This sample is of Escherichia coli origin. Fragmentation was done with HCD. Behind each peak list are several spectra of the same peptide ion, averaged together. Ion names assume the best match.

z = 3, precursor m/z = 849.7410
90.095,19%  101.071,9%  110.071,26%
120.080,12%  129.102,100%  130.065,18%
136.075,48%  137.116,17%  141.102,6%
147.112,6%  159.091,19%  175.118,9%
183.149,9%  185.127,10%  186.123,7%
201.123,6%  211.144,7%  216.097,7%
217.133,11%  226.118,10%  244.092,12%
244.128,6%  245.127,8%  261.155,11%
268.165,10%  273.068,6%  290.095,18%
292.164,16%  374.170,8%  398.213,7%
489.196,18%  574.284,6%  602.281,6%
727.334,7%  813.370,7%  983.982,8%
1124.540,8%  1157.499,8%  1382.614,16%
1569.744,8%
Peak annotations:
| m/z | ion |
|---|---|
| 147.112 | y1 +K |
| 261.155 | y2 +N |
| 398.213 | y3 +H |
| 1124.540 | y10 |
| 983.982 | y17^2+ |
| 290.095 | b2 +WC |
| 129.102 | y1-H2O |
| 244.128 | y2-NH3 |
| 374.170 | int PFE |
| 489.196 | int PFED |
| 602.281 | int PFEDL |
| 101.071 | immonium Q |
| 110.071 | immonium H |
| 120.080 | immonium F |
| 136.075 | immonium Y |
| 159.091 | immonium W |
Best match: WCYKPFEDLIQPARATDDHNK
Reliability: 0.90
Competing matches: none found
Monoisotopic mass: 2546.2012 Da
Share of listed intensity explained: 57%
Cleavages seen: 6 of 20
Stretches of unproven order: W1-C2, Y3-K4, P5-Q11, P12-D18